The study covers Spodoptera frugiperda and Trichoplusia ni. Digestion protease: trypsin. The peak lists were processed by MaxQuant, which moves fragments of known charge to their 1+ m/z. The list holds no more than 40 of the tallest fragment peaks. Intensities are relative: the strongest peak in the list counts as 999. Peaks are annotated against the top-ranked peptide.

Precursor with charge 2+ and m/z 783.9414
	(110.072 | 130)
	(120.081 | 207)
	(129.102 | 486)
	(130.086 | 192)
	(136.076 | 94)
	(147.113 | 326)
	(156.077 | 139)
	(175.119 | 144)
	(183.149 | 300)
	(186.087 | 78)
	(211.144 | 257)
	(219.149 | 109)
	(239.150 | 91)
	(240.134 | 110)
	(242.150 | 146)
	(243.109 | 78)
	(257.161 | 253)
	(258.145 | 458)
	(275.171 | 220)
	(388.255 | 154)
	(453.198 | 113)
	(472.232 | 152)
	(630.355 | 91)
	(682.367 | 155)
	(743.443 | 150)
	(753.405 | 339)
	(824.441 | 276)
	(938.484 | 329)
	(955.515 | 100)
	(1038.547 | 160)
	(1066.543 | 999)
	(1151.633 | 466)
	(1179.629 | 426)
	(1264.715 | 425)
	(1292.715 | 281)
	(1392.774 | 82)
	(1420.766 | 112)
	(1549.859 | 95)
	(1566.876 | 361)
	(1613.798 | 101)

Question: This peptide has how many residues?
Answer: Residues: 14.

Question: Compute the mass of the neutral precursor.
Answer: Neutral mass: 1565.868 Da; formula: (m/z − 1.00728) × 2.

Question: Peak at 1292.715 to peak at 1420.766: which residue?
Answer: Gap of 128.051 observed, consistent with residue mass 128.059 for glutamine (Q).

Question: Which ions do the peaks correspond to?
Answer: y1 +K 147.113 | y2 +Q 275.171 | y3 +I 388.255 | y6 +NQI 743.443 | b4 472.232 | b6 +PL 682.367 | b7 +A 753.405 | b8 +A 824.441 | b9 +N 938.484 | b10 +Q 1066.543 | b11 +I 1179.629 | b12 +I 1292.715 | b13 +Q 1420.766 | y1-H2O 129.102 | y1-NH3 130.086 | y2-H2O 257.161 | y2-NH3 258.145 | a10 1038.547 | a11 1151.633 | a12 1264.715 | a13 1392.774 | prec 1566.876 | internal PL-CO 183.149 | internal AN 186.087 | internal PL 211.144 | internal QI 242.150 | internal NQ 243.109 | immonium F 120.081

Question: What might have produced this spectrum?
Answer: (pyro)-QFGRPLAANQIIQK (0.99)